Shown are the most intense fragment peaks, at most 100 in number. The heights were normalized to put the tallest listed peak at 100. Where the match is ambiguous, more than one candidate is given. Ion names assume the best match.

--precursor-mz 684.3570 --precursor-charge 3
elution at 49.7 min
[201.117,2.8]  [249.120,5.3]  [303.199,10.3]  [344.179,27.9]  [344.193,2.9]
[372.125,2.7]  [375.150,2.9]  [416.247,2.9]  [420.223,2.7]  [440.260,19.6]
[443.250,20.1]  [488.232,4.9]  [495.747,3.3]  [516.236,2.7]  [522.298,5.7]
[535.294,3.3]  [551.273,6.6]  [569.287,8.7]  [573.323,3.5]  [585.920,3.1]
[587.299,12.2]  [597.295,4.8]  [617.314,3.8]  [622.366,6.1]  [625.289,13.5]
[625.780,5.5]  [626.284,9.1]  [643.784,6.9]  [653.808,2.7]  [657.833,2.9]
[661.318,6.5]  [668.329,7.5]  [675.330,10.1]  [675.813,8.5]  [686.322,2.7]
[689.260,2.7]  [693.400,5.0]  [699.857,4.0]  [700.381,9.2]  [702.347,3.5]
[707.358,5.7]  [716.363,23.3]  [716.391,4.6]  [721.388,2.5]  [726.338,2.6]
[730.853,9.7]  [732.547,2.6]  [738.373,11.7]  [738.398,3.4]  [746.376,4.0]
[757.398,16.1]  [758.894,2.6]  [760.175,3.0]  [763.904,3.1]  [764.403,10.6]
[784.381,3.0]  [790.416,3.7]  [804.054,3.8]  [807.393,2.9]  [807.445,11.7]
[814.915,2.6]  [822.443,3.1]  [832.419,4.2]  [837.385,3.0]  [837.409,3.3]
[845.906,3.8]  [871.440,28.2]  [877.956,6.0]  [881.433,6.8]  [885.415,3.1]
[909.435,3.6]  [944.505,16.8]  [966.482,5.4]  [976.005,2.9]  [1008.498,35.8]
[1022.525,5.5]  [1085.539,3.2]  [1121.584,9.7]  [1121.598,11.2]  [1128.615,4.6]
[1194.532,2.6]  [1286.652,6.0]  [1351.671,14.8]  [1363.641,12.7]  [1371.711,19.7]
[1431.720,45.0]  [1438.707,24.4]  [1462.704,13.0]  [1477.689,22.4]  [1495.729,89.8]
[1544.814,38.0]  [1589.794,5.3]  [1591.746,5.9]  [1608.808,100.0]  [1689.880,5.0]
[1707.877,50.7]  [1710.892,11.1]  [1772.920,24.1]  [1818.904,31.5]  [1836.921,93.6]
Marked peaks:
y3 +GVK 303.199
y4 +H 440.260
y5 +M(+15.99) 587.299
y7 +AV 757.398
y8 +N 871.440
y9 +H 1008.498
y10 +L 1121.584
y12 +TE 1351.671
y13 +S 1438.707
y14 +G 1495.729
y15 +I 1608.808
y16 +V 1707.877
y17 +E 1836.921
b3 +TIE 344.179
b4 +V 443.250
b7 +IGS 700.381
y6-CH4SO 622.366
y7-CH4SO 693.400
y8-CH4SO 807.445
y9-CH4SO 944.505
y14-CH4SO 1431.720
y15-CH4SO 1544.814
y16-H2O 1689.880
y17-CH4SO 1772.920
y17-H2O 1818.904
internal GSTE 375.150
Possible sequences: {"TIEVIGSTELHNAVM(+15.99)HGVK": "very high"}
Modified residues: oxidation on M15 | Molecular formula: C88H147N25O29S | Monoisotopic mass: 2050.0517 Da | Share of listed intensity explained: 64% | Cleavages seen: 13 of 18 | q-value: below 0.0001 | Protein match: Inter-alpha-trypsin inhibitor heavy chain H3 (LOC109056694, A0A9Q9WTN2) | Location: 361-379 | Observed mass: 2050.049 Da

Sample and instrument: Digest: trypsin. Acquisition was done on timsTOF Pro.